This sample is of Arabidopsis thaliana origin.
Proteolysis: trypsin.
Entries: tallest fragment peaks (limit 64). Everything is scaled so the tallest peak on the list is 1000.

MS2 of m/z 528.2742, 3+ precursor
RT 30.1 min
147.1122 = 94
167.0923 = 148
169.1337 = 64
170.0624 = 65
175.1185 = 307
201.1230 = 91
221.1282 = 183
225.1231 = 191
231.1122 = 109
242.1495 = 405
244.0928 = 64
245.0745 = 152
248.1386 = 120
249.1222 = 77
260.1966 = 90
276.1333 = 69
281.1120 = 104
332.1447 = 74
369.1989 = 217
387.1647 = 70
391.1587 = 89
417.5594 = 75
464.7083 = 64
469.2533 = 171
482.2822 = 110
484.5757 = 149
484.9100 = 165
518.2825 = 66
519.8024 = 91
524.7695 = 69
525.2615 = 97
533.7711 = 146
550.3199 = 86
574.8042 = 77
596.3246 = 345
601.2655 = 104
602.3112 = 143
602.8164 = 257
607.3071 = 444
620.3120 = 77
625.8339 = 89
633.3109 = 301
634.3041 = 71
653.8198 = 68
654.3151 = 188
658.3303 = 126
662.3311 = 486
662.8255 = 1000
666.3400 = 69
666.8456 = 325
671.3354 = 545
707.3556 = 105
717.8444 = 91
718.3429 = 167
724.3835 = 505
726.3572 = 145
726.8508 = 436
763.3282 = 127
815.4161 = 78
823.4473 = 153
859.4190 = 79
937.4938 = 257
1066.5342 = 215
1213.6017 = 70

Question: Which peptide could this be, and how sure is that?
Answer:
1) LQQFENVQNLH[Carbamidomethyl]R | high, 90%

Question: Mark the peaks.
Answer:
* 175.1185 = y1
* 225.1231 = b2-NH3
* 242.1495 = b2
* 244.0928 = int. EN
* 248.1386 = int. QF-CO
* 276.1333 = int. QF
* 369.1989 = y2
* 391.1587 = int. FEN
* 469.2533 = y7(2+)
* 482.2822 = y3
* 524.7695 = y8-H2O(2+)
* 525.2615 = y8-NH3(2+)
* 533.7711 = y8(2+)
* 596.3246 = y4
* 607.3071 = y9(2+)
* 662.3311 = y10-H2O(2+)
* 662.8255 = y10-NH3(2+)
* 671.3354 = y10(2+)
* 707.3556 = y5-NH3
* 724.3835 = y5
* 726.3572 = y11-H2O(2+)
* 726.8508 = y11-NH3(2+)
* 823.4473 = y6
* 937.4938 = y7
* 1066.5342 = y8
* 1213.6017 = y9

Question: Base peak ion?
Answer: m/z 662.8255 represents y10-NH3(2+), namely the last 10 residues (QFENVQNLHR), charge 2+ after loss of ammonia.

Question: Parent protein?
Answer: Protein VAC14 homolog (VAC14, Q9ZU97), residues 658 to 669; the same sequence is also encoded elsewhere (other genes: 3).